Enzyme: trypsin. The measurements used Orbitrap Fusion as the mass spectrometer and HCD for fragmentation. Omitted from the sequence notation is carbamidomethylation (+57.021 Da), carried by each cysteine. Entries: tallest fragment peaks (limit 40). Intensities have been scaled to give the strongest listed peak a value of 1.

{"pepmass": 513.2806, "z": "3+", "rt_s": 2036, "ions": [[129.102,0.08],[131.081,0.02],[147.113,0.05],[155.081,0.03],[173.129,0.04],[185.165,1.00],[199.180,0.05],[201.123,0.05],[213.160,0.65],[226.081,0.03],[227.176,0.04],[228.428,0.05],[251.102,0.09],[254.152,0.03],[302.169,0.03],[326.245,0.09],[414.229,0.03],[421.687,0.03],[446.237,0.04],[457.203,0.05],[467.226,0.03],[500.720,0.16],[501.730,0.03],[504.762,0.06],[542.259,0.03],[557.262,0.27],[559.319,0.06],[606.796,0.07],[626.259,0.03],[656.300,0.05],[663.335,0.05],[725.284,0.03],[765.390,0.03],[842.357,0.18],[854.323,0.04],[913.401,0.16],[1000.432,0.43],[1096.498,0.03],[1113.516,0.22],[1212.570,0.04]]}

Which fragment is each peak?
- y1, 147.113
- y4, 542.259
- y5, 656.300
- y7, 842.357
- y7^2, 421.687
- y8, 913.401
- y8^2, 457.203
- y9, 1000.432
- y9^2, 500.720
- y10, 1113.516
- y10^2, 557.262
- y11^2, 606.796
- y12^2, 663.335
- b2, 213.160
- b3, 326.245
- y1-H2O, 129.102
- y10-NH3, 1096.498
- a2, 185.165
- IS-CO internal, 173.129
- II-CO internal, 199.180
- IS internal, 201.123
- II internal, 227.176

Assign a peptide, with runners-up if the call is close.
VIIVISAGENHEEK, probability 0.99

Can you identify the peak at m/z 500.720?
m/z 500.720 represents y9^2, namely the last 9 residues (SAGENHEEK), charge 2+.

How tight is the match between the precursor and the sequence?
The calculated m/z is 513.2789, so the error is +3.4 ppm.

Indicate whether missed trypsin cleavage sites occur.
No, none.

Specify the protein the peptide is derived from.
Collagen alpha-5(VI) chain (Col6a5, A0A0G2JTX7), residues 2107 to 2120.